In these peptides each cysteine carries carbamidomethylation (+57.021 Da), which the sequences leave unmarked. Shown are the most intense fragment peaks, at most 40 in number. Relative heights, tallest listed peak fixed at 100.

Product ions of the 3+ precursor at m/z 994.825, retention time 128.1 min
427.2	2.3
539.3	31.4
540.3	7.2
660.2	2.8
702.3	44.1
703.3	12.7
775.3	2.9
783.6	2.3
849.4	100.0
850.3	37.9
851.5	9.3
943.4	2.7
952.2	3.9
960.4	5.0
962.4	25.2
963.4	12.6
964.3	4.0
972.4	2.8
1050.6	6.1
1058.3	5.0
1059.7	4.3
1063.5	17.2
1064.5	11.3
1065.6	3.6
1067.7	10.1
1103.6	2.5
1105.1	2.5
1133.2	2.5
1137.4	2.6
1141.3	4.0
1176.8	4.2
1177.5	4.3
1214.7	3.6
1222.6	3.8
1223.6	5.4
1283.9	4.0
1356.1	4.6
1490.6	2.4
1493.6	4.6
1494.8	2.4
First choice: SQLTDDDSQFKNNPSELTIFYPAVPR
How sure: 90%
Competing matches: -
PTMs: none | Molecular formula: C132H200N34O45 | Calculated mass: 2981.4407 Da | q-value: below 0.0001 | Protein's organism: Escherichia coli | Precursor neutral mass: 2981.453 Da | Residues whose order the peaks leave open: S1-D6, S8-F10, K11-N13, P14-L17, P22-V24, P25-R26
Interpreted peaks:
y5: 539.3
y6: 702.3
y7: 849.4
y8: 962.4
y9: 1063.5
b6: 660.2
b7: 775.3
b10: 1137.4
b13: 1493.6
b17^2: 960.4
b19^2: 1067.7
b20^2: 1141.3
b21^2: 1222.6
b24^2: 1356.1
b9-18: 972.4
y5 13C: 540.3
y6 13C: 703.3
y7 13C: 850.3
y8 13C: 963.4
y9 13C: 1064.5
b13 13C: 1494.8

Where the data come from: Source species: Escherichia coli. The study compares the proteome of Escherichia coli in exponential growth in LB with cells that were suddenly shifted to carbon-free M9 salts for 4 hours. Each condition has two biological replicates, analysed label-free. The sample: material: cells. Protease: trypsin. Measured on LTQ Orbitrap Elite (CID). Fragment m/z values are accurate only to about 0.5.